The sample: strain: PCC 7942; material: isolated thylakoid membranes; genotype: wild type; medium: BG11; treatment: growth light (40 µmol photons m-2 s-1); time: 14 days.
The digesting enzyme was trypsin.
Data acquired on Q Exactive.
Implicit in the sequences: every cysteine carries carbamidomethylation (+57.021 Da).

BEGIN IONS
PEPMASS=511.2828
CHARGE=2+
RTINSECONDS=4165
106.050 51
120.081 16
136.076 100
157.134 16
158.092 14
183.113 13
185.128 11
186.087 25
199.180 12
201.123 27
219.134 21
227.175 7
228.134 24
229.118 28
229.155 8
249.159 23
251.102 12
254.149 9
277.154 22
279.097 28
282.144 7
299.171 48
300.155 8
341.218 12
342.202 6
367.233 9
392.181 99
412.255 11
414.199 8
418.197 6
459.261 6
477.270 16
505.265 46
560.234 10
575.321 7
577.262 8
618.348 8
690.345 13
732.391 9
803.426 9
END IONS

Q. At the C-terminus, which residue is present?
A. The residue is serine (S).

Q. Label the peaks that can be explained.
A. y1 (106.050) | y2 (219.134) | b2 (229.118) | b3 (392.181) | b4 (505.265) | b5 (618.348) | b6 (732.391) | b7 (803.426) | a2 (201.123) | a4 (477.270) | internal AL-CO (157.134) | internal NA-CO (158.092) | internal AL (185.128) | internal NA (186.087) | internal LI-CO (199.180) | internal LI (227.175) | internal IN (228.134) | internal YL-CO (249.159) | internal DY-CO (251.102) | internal YL (277.154) | internal DY (279.097) | internal INA (299.171) | internal LIN (341.218) | internal LINA (412.255) | imm(Y) (136.076)

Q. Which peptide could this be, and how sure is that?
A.
1. IDYLINALS	0.99

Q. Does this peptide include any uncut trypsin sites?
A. Count: 0.

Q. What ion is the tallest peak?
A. m/z 136.076 is labelled imm(Y), which refers to the immonium ion of tyrosine.

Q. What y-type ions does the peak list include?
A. y1 and y2.